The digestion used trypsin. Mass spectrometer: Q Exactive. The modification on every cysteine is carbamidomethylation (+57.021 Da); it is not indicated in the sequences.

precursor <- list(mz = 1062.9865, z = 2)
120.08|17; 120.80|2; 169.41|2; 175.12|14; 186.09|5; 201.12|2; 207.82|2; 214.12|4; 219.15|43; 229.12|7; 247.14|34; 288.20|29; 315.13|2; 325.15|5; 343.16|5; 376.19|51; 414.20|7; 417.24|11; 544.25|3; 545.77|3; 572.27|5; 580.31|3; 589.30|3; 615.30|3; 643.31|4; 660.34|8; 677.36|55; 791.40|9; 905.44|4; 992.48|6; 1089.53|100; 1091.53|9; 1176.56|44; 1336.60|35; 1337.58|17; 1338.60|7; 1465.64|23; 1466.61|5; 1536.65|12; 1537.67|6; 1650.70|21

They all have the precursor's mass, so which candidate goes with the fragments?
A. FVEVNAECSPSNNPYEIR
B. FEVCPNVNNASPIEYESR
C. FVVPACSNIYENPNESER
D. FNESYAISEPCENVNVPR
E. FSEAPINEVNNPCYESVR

A fits best. Totals of matched b and y ions: 18 for A, 2 for B, 2 for C, 1 for D and 1 for E.

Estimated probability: 99%
Assignments: 1089.53 y9; 677.36 y5; 376.19 b3; 1176.56 y10; 219.15 a2; 1336.60 y11; 247.14 b2; 288.20 y2; 1465.64 y12; 1650.70 y14; 120.08 imm. F; 175.12 y1; 1536.65 y13; 417.24 y3; 791.40 y6; 660.34 b6; 229.12 internal VE; 414.20 internal EVNA; 992.48 y8; 572.27 b5-17; 186.09 internal NA; 325.15 internal EVN-18; 343.16 internal EVN; 214.12 internal VN; 905.44 y7; 643.31 b6-17; 580.31 y4; 589.30 b5; 201.12 internal VE-28